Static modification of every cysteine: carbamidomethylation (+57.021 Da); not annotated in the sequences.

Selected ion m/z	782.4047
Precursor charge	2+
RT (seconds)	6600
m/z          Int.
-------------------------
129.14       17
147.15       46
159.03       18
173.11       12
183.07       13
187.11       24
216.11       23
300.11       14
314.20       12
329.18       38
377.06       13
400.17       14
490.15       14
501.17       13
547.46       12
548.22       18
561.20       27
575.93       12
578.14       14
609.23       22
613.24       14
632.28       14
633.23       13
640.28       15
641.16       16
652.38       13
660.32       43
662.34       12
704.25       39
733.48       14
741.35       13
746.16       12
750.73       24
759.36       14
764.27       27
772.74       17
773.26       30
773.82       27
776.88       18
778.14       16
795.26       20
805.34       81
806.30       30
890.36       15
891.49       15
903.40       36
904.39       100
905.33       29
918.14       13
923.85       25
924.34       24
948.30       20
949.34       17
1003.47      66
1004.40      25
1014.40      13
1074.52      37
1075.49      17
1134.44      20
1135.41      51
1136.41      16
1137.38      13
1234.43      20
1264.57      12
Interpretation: LGEW[+3.9949]AVVTGGTDGIGK (90%)
Modifications: oxidation to kynurenine on W4 | Mass error: +0.5 ppm | Matched intensity: 44% | Backbone bonds with an ion: 7 of 15 | Stretches of unproven order: L1-E3, G9-G15
Identified fragments:
  904.39 y_10+
  805.34 y_9+
  1003.47 y_11+
  147.15 y_1+
  660.32 b_6+
  704.25 y_8+
  1074.52 y_12+
  806.30 y_9+ iso1
  773.26 precursor-H2O++
  905.33 y_10+ iso1
  561.20 b_5+
  1004.40 y_11+ iso1
  129.14 y_1-H2O+
  490.15 b_4+
  300.11 b_3+
  632.28 a_6+
  759.36 b_7+
  741.35 b_7-H2O+
  1264.57 y_13+

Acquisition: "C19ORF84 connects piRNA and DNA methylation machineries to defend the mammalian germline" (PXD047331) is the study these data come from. Species: Mus musculus. The digesting enzyme was trypsin. Instrument: Orbitrap Fusion Lumos, HCD. The fragment scans are low resolution (about ±0.5 m/z).